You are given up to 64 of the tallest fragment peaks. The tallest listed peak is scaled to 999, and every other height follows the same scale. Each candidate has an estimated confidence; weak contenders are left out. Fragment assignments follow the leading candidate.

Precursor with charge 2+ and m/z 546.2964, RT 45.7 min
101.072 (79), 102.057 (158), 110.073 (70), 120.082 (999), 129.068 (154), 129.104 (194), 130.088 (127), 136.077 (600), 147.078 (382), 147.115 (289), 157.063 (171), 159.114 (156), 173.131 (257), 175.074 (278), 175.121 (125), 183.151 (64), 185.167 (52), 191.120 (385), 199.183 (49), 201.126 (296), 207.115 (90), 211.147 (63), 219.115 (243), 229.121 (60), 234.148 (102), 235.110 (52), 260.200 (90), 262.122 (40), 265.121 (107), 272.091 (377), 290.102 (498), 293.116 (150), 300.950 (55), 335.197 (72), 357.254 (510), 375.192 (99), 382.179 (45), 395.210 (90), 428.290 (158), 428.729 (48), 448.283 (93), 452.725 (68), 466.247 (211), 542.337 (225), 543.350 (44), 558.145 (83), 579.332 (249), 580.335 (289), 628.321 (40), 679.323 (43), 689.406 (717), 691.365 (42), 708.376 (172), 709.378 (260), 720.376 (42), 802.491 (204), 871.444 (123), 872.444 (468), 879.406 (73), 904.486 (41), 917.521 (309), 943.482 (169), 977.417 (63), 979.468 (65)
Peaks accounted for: 147.115 [y1], 260.200 [y2], 357.254 [y3], 428.290 [y4], 542.337 [y5], 689.406 [y6], 802.491 [y7], 917.521 [y8], 175.074 [b2], 290.102 [b3], 129.104 [y1-18], 130.088 [y1-17], 157.063 [b2-18], 272.091 [b3-18], 147.078 [a2], 183.151 [PI-28 internal], 201.126 [DI-28 internal], 211.147 [PI internal], 229.121 [DI internal], 262.122 [FN internal], 120.082 [immonium F]
Top hit: SSDIFNAPIK [99%]
Chemical formula: C49H78N12O16 | Monoisotopic mass: 1090.5659 Da | Error: +11.3 ppm | Residues whose order the peaks leave open: none
Apparently also in the isolation window: FAYEIAGYR/2 at m/z 545.28, with 175.121 [y1], 219.115 [b2], 382.179 [b3], 395.210 [y3], 466.247 [y4], 579.332 [y5], 708.376 [y6], 871.444 [y7]

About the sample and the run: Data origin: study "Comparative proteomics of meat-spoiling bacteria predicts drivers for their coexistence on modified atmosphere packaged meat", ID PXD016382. Experimental condition: material: bacterial cells; medium: meat simulation medium; time: exponential growth phase. Digest: trypsin. The instrument in this experiment was Q Exactive HF-X; ions were fragmented by HCD.